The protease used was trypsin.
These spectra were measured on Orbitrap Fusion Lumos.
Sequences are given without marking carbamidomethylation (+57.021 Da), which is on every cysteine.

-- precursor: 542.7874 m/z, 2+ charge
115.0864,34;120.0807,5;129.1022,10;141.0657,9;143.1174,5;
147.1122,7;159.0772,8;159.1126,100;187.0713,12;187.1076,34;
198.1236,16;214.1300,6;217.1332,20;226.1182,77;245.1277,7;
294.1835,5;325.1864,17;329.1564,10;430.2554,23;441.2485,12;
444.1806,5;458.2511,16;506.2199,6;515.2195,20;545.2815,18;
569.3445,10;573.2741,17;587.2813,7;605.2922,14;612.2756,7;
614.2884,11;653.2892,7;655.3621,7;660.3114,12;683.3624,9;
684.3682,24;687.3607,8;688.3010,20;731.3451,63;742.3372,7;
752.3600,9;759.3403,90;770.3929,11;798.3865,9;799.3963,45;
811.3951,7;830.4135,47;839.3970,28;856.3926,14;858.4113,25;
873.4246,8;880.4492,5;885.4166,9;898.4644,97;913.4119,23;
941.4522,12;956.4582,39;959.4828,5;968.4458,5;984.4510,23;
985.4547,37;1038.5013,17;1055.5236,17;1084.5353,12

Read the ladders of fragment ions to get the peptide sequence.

Charge 2+ and m/z 542.7874 put the neutral mass of the precursor at 1083.560 Da.

From a start of water plus a proton (19.018), the y ions read from the C-terminal end:
y1 147.1122: +128.0944 = K
y2 294.1835: +147.0713 = F
y3 441.2485: +147.0650 = F
y4 569.3445: +128.0960 = K
y5 684.3682: +115.0237 = D
y6 799.3963: +115.0281 = D
y7 898.4644: +99.0681 = V
What remains between the final y ion and the whole peptide (MH+)? 186.10 = a gap (could be S + V, in either order)

Putting the steps together: [186.10 Da]VDDKFFK. This is not a full sequence.

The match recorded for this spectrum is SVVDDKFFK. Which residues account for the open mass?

Gap 186.10 -> SV (186.100)
Total: 1083.560 Da calculated, 1083.560 Da from the precursor.

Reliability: firm
Peak annotations: 120.08 F immonium, 129.10 y1-18, 147.11 y1, 159.11 a2, 187.11 b2, 294.18 y2, 441.25 y3, 506.22 internal DDKF, 569.34 y4, 684.37 y5, 799.40 y6, 880.45 y7-18, 898.46 y7